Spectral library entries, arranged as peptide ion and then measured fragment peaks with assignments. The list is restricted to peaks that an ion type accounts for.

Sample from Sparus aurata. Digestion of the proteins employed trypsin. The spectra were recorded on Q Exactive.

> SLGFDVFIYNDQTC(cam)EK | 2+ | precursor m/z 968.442
136.075 100 immonium Y
147.112 57 y(1)
173.128 38 a(2)
201.122 37 b(2)
258.144 32 b(3)
320.122 21 internal GFD
665.289 17 y(5)
894.364 29 y(7)
1057.420 52 y(8)
1170.506 35 y(9)
1317.572 55 y(10)
Est. probability: 99%